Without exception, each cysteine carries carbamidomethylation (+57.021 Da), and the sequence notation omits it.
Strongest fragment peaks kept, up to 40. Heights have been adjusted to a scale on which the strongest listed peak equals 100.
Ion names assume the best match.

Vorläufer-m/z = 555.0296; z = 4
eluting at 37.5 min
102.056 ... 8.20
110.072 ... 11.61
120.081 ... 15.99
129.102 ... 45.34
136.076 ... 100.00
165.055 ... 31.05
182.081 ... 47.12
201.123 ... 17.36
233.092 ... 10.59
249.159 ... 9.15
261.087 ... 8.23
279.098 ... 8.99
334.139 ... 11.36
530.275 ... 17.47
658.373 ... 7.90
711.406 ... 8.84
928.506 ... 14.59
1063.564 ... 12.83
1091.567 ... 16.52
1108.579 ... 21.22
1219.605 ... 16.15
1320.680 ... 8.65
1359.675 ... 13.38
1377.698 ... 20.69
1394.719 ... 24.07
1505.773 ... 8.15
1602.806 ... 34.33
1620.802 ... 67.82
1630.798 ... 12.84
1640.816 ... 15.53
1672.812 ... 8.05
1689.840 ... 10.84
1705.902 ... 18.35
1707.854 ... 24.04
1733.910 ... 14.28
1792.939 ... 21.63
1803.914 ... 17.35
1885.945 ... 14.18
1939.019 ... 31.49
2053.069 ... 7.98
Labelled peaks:
  102.056 a1
  136.076 imm. Y
  182.081 y1
  201.123 int. IS
  279.098 y2-NH3
  530.275 b4
  658.373 b5
  711.406 b6-H2O
  928.506 b8
  1091.567 b9
  1219.605 b10
  1320.680 b11
  1359.675 b12-H2O
  1377.698 b12
  1505.773 b13
  1602.806 b14-H2O
  1620.802 b14
  1705.902 a15
  1733.910 b15
  1803.914 b16-NH3
First choice: ERIMKAQAYQTGKDISTNY (0.99)
Formula: C95H153N27O32S | Monoisotopic mass: 2216.0896 Da | Share of listed intensity explained: 57% | Backbone bonds with an ion: 11 of 18 | Protein's organism: Mus musculus

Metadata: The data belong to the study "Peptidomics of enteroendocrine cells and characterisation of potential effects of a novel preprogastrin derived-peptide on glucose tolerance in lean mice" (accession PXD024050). The analysed material came from Mus musculus. No protease was used to prepare these peptides. Note that the instrument was Q Exactive.